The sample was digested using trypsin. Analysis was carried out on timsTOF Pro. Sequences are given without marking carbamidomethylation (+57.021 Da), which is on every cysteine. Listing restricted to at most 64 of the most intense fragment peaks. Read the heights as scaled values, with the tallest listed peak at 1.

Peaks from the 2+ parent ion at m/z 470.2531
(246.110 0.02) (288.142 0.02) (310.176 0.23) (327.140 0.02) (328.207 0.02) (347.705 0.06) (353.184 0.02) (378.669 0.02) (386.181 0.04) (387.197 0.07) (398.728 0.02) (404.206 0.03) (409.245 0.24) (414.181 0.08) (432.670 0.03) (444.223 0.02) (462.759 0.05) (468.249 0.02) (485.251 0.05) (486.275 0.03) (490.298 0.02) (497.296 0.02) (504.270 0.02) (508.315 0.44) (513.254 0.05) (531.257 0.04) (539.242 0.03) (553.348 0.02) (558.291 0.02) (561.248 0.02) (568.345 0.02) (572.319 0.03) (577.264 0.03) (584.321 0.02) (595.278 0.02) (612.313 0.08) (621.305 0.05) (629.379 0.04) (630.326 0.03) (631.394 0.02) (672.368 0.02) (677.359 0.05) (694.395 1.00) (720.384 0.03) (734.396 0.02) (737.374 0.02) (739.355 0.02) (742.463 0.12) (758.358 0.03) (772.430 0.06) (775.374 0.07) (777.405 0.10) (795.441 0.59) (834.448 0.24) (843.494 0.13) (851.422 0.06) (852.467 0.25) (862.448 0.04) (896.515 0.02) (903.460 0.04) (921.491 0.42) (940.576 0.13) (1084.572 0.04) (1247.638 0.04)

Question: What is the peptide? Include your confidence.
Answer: SGTWVVYK, probability 0.99

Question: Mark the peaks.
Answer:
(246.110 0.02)[b(3)] (288.142 0.02)[unknown] (310.176 0.23)[y(2)] (327.140 0.02)[unknown] (328.207 0.02)[unknown] (347.705 0.06)[y(5)(2+)] (353.184 0.02)[unknown] (378.669 0.02)[unknown] (386.181 0.04)[unknown] (387.197 0.07)[unknown] (398.728 0.02)[unknown] (404.206 0.03)[unknown] (409.245 0.24)[y(3)] (414.181 0.08)[b(4)-18] (432.670 0.03)[unknown] (444.223 0.02)[int GTWV] (462.759 0.05)[unknown] (468.249 0.02)[unknown] (485.251 0.05)[unknown] (486.275 0.03)[int TWVV] (490.298 0.02)[unknown] (497.296 0.02)[unknown] (504.270 0.02)[unknown] (508.315 0.44)[y(4)] (513.254 0.05)[b(5)-18] (531.257 0.04)[b(5)] (539.242 0.03)[unknown] (553.348 0.02)[unknown] (558.291 0.02)[unknown] (561.248 0.02)[unknown] (568.345 0.02)[unknown] (572.319 0.03)[unknown] (577.264 0.03)[unknown] (584.321 0.02)[unknown] (595.278 0.02)[unknown] (612.313 0.08)[b(6)-18] (621.305 0.05)[unknown] (629.379 0.04)[unknown] (630.326 0.03)[b(6)] (631.394 0.02)[unknown] (672.368 0.02)[unknown] (677.359 0.05)[y(5)-17] (694.395 1.00)[y(5)] (720.384 0.03)[unknown] (734.396 0.02)[unknown] (737.374 0.02)[unknown] (739.355 0.02)[unknown] (742.463 0.12)[unknown] (758.358 0.03)[unknown] (772.430 0.06)[unknown] (775.374 0.07)[b(7)-18] (777.405 0.10)[unknown] (795.441 0.59)[y(6)] (834.448 0.24)[y(7)-18] (843.494 0.13)[unknown] (851.422 0.06)[unknown] (852.467 0.25)[y(7)] (862.448 0.04)[unknown] (896.515 0.02)[unknown] (903.460 0.04)[unknown] (921.491 0.42)[unknown] (940.576 0.13)[unknown] (1084.572 0.04)[unknown] (1247.638 0.04)[unknown]

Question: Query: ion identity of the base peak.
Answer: The m/z 694.395 peak is y(5), meaning the last 5 residues (WVVYK), charge 1+.

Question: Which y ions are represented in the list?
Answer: y2, y3, y4, y5, y6 and y7.